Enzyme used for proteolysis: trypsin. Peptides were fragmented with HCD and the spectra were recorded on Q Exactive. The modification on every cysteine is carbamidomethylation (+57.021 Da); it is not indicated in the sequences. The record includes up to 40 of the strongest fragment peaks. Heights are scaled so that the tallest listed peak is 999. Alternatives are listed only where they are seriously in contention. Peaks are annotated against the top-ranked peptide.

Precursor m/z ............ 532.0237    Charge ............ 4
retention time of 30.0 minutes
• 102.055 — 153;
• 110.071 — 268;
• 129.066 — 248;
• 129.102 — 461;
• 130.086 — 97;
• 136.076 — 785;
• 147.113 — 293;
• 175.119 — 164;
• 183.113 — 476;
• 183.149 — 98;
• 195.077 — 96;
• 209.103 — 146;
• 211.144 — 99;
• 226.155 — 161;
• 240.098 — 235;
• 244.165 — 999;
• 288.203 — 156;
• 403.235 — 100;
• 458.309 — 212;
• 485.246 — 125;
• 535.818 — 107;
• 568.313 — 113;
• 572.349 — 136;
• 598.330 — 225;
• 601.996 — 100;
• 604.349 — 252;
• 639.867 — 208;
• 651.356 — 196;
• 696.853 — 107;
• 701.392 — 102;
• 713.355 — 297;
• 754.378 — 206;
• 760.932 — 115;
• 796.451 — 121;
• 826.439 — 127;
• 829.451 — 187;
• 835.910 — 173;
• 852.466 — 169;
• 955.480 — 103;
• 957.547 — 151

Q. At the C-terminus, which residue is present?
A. Arginine (R).

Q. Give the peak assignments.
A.
y1 +R: 175.119
y2 +L: 288.203
y4 +GI: 458.309
y5 +N: 572.349
y6 +E: 701.392
y7 +Q: 829.451
y8 +K: 957.547
y9 2+ +L: 535.818
y10 2+ +H: 604.349
y10 3+: 403.235
y11 2+ +A: 639.867
y13 2+ +EI: 760.932
y14 2+ +A: 796.451
b2-H2O: 240.098
a1: 102.055
imm H: 110.071

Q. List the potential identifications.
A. EQM[Oxidation]EAEIAHLKQENGILR 99%

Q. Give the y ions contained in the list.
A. y1, y2, y4, y5, y6, y7, y8, y9, y10, y11, y13 and y14.

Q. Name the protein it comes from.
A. Kinectin (KTN1, Q86UP2), residues 413 to 430.

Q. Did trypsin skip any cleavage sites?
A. 1, C-terminal to K11.

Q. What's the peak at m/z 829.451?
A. The peak at m/z 829.451 comes from y7, that is, the last 7 residues (QENGILR), charge 1+.